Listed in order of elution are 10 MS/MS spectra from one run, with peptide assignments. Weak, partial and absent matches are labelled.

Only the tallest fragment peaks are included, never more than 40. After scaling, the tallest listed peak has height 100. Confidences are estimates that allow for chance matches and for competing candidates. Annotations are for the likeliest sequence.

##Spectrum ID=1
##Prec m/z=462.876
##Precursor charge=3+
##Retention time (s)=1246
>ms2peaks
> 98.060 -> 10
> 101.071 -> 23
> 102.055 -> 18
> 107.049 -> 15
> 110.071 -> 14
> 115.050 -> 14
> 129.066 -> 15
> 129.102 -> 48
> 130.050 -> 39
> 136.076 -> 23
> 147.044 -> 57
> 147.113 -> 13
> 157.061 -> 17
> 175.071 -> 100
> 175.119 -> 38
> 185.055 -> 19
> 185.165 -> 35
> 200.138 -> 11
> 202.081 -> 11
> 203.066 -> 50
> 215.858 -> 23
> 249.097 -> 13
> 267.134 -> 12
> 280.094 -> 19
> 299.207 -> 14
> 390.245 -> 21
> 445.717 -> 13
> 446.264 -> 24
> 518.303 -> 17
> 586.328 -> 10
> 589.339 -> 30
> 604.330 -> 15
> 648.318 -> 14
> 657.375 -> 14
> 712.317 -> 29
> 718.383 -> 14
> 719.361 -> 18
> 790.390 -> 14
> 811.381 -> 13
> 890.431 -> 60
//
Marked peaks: no assignments
Candidate: no confident match

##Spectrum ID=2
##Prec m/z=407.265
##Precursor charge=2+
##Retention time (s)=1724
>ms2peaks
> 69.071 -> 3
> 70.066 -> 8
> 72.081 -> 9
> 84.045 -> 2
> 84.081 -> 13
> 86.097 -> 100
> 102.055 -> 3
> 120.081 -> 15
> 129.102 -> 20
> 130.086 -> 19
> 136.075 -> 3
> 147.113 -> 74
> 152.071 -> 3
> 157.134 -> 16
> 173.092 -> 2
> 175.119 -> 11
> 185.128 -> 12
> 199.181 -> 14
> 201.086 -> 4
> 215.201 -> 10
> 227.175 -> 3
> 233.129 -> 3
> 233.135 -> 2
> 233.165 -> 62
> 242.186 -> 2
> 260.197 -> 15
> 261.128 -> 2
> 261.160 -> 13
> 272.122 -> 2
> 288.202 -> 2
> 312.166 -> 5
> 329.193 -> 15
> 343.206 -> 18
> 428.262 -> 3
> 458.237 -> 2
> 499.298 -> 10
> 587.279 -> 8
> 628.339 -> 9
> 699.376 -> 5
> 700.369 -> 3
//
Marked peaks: no assignments
Candidate: none found

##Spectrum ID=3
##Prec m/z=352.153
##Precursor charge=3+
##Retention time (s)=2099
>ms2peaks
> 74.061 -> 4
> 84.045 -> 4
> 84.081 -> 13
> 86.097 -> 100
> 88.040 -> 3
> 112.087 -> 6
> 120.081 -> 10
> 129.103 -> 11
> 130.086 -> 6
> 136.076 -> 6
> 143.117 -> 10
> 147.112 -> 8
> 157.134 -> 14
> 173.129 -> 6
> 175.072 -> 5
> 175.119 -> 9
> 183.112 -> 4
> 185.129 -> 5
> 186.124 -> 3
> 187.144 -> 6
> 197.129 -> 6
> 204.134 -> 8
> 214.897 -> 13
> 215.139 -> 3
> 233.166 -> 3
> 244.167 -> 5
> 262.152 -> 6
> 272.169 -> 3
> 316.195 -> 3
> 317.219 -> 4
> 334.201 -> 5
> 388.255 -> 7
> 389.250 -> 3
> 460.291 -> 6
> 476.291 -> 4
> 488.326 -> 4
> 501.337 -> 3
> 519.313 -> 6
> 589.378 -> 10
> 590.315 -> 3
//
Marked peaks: no assignments
Candidate: unassigned

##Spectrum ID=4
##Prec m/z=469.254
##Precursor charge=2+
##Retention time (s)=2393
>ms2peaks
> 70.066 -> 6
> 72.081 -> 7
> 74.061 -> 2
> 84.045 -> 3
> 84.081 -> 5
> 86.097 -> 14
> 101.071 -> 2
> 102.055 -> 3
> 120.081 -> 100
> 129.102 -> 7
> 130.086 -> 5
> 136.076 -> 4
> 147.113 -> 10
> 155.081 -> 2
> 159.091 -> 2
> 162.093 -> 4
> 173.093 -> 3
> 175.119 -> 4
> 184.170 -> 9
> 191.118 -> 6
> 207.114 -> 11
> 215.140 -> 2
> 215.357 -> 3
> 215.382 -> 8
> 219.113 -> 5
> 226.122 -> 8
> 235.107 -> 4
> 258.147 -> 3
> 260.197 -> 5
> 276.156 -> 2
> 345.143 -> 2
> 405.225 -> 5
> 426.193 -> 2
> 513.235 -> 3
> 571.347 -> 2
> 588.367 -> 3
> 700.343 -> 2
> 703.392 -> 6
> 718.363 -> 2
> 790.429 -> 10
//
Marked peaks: y1 (147.113), y2 (260.197), y5 (588.367), y6 (703.392), y7 (790.429), b2 (235.107), y1-H2O (129.102), y1-NH3 (130.086), y5-NH3 (571.347), a2 (207.114), V immonium (72.081), T immonium (74.061), Q-NH3 immonium (84.045), K-NH3 immonium (84.081), L/I immonium (86.097), Q immonium (101.071), F immonium (120.081)
Candidate: FSDQTVIK
P(correct): 98%
Modifications: none
Theoretical neutral mass: 936.4916 Da
Bonds covered: 5 of 7

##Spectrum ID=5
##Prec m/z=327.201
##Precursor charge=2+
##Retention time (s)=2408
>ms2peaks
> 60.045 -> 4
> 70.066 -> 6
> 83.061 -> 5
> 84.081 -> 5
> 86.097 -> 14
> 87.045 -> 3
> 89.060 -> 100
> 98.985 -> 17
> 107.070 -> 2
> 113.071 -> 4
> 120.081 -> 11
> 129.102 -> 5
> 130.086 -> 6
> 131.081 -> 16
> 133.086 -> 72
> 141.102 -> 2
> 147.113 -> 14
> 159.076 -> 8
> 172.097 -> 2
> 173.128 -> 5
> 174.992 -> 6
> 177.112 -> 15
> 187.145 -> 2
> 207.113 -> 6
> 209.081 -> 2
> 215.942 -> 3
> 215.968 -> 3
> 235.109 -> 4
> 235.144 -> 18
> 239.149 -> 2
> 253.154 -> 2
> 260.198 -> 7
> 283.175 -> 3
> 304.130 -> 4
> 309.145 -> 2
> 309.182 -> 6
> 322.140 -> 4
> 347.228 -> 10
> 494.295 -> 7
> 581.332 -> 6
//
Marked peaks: no assignments
Candidate: unknown

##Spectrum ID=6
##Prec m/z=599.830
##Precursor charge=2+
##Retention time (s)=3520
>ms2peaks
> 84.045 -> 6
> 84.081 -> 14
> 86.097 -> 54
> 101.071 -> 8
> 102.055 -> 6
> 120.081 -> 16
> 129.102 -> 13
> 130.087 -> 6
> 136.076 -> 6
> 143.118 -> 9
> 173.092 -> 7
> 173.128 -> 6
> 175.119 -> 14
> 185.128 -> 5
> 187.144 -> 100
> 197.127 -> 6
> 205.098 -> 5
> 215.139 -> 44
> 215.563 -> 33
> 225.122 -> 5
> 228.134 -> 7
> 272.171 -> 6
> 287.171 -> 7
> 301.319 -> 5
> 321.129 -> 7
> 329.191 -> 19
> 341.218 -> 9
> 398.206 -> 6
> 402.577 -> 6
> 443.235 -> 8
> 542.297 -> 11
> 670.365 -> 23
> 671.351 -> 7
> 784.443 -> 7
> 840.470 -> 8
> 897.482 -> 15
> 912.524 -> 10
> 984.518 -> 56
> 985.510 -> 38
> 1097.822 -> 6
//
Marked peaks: y1 (175.119), y2 (272.171), y3 (329.191), y4 (443.235), y5 (542.297), y6 (670.365), y8 (840.470), y9 (897.482), y10 (984.518), b2 (215.139), b2-H2O (197.127), b5-H2O (398.206), a2 (187.144), int. QV (228.134), int. IQV (341.218), Q-NH3 immonium (84.045), L/I immonium (86.097), Q immonium (101.071)
Candidate: TLSGGIQVNGPR
P(correct): 99%
Modifications: none
Theoretical neutral mass: 1197.6466 Da
Bonds covered: 9 of 11

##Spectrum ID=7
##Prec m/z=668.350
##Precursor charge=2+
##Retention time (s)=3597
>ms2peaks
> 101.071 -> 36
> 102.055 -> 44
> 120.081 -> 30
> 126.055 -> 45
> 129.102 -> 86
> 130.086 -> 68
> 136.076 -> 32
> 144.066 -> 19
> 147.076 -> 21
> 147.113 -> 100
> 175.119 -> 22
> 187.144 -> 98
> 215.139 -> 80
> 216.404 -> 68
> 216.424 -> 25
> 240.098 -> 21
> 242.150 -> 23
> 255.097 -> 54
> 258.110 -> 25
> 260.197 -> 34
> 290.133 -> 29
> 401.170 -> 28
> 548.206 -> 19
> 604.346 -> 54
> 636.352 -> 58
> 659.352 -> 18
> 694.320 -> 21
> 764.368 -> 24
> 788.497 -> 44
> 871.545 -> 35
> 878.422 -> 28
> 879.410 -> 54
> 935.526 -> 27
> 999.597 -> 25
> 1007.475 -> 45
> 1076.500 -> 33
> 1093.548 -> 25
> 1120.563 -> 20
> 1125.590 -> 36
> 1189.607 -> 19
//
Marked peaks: y1 (147.113), y2 (260.197), y7 (788.497), y8 (935.526), b1 (144.066), b3 (401.170), b4 (548.206), b9 (1076.500), b10 (1189.607), y1-H2O (129.102), y1-NH3 (130.086), y9-CH4SO (999.597), b2-H2O (255.097), b10-CH4SO (1125.590), parent-CH4SO++ (636.352), parent-H2O++ (659.352), Q immonium (101.071), E immonium (102.055)
Candidate: (+42.01)-TEQM(+15.99)TLRGTLK
P(correct): 99%
Modifications: acetylation on the N-terminus and oxidation on M4
Theoretical neutral mass: 1334.6864 Da
Bonds covered: 5 of 10

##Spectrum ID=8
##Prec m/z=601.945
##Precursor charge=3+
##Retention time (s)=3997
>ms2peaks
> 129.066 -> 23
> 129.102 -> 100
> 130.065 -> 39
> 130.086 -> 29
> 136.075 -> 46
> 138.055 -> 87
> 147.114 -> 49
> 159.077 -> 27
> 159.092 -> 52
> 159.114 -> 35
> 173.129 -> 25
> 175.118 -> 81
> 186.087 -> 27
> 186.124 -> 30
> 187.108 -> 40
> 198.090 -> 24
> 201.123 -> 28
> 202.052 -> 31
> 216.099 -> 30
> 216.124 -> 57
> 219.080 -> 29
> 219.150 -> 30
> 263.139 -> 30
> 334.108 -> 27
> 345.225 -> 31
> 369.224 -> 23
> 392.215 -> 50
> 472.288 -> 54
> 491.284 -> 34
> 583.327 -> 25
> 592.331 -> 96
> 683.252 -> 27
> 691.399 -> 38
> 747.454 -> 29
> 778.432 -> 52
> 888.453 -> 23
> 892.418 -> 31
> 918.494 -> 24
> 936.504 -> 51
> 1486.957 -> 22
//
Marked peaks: no assignments
Candidate: not identified

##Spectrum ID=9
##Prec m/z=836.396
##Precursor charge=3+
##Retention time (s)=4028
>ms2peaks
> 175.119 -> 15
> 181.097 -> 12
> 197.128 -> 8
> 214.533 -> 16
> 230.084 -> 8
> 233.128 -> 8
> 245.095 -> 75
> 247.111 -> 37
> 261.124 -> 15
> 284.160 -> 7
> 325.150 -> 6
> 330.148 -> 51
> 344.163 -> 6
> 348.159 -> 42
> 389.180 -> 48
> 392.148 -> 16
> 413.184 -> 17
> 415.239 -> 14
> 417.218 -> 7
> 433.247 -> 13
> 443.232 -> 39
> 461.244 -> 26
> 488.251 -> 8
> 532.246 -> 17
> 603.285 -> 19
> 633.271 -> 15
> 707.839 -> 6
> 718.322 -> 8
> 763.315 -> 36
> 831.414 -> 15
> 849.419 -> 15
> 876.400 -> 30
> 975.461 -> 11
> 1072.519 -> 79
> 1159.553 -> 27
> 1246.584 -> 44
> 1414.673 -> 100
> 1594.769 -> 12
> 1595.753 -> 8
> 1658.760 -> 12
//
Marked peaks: y1 (175.119), y5 (532.246), y6 (603.285), y7 (763.315), y8 (876.400), y9 (975.461), y10 (1072.519), y11 (1159.553), y12 (1246.584), y14 (1414.673), y14++ (707.839), y16 (1658.760), b2 (247.111), b3 (348.159), b4 (461.244), b7 (849.419), y16-CH4SO (1594.769), b3-CH4SO (284.160), b3-H2O (330.148), b4-H2O (443.232), b7-H2O (831.414), a4 (433.247), int. PV (197.128), int. PY-CO (233.128), int. PM(+15.99) (245.095), int. PY (261.124), int. PYQ (389.180), int. PM(+15.99)PA (413.184), int. PYQPM(+15.99) (633.271)
Candidate: VM(+15.99)TIPYQPM(+15.99)PASSPVIC(+57.02)AGGQDR
P(correct): 99%
Modifications: oxidation on M2, oxidation on M9 and carbamidomethylation on C17
Theoretical neutral mass: 2506.1655 Da
Bonds covered: 14 of 22

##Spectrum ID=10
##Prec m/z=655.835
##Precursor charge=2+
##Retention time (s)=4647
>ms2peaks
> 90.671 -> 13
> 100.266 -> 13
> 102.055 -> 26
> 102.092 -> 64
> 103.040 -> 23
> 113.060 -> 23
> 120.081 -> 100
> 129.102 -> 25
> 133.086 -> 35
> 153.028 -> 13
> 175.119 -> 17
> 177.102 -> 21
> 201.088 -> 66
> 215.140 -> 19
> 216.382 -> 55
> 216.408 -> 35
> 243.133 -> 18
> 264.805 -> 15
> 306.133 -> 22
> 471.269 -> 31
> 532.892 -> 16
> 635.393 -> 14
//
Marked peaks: no assignments
Candidate: no reliable match

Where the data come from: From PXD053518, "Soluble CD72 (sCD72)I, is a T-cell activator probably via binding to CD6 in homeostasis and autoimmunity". Sample species: Homo sapiens. Activated CD4+ T cells incubated with V5-tagged sCD72, BS3 cross-linked, lysed, anti-V5 magnetic bead immunoprecipitation, peptide elution, SDS-PAGE silver stain, in-gel trypsin digestion, LC-MS/MS on Q Exactive, Proteome Discoverer. Sample conditions: material: activated CD4+ T cells; clinical group: healthy; extract: anti-V5 immunoprecipitation, in-gel tryptic digest. The digest was prepared with trypsin. Fragment spectra were generated by HCD and measured on Q Exactive HF.